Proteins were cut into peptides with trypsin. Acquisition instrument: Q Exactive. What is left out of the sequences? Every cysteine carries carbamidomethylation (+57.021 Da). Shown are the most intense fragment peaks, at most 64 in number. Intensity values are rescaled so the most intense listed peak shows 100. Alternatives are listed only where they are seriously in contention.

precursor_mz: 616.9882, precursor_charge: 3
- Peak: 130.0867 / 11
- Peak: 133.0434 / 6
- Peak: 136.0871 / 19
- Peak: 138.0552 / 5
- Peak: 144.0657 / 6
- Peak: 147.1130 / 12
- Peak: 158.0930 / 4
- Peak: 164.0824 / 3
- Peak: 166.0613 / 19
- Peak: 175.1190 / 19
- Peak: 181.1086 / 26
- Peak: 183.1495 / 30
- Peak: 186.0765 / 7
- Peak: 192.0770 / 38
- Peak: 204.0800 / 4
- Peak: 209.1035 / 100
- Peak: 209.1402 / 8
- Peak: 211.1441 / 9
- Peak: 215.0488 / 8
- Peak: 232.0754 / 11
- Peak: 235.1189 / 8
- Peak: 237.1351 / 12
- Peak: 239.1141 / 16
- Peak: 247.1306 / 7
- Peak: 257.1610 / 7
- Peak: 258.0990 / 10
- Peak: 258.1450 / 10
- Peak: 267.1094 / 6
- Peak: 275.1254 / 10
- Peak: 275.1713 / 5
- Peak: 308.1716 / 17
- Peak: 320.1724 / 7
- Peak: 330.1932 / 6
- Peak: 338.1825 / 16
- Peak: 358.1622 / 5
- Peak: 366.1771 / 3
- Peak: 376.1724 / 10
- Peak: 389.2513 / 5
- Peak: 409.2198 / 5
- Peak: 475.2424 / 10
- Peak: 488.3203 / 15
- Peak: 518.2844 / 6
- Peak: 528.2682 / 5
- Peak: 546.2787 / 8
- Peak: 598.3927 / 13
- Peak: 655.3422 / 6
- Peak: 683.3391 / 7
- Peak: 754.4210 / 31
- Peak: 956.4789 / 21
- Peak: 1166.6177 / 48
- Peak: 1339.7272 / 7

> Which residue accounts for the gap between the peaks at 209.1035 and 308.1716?
The spacing of 99.0681 matches valine (V), whose residue mass is 99.0684.

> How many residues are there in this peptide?
Number of residues: 16.

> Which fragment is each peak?
y(1) +R 175.1190, y(3) +TL 389.2513, y(4) +V 488.3203, y(6) +HE 754.4210, y(8) +SD 956.4789, y(10) +PI 1166.6177, b(2) +AH 209.1035, b(3) +V 308.1716, b(4) +T 409.2198, b(5) +H 546.2787, b(6) +H 683.3391, y(1)-NH3 158.0930, b(5)-H2O 528.2682, a(2) 181.1086, a(5) 518.2844, a(6) 655.3422, int(PI-CO) 183.1495, int(HV-CO) 209.1402, int(PI) 211.1441, int(HP) 235.1189, int(HV) 237.1351, int(TH) 239.1141, int(HH-CO) 247.1306, int(HE) 267.1094, int(HH) 275.1254, int(HVT-H2O) 320.1724, int(HVT) 338.1825, int(THH-H2O) 358.1622, int(HEV) 366.1771, int(THH) 376.1724, int(HVTH) 475.2424

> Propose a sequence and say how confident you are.
AHVTHHPISDHEVTLR
Posterior probability: 0.99

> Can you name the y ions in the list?
y1, y3, y4, y6, y8 and y10.

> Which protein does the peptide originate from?
Ig-like domain-containing protein (A0A3Q2HJE2), residues 211 to 226.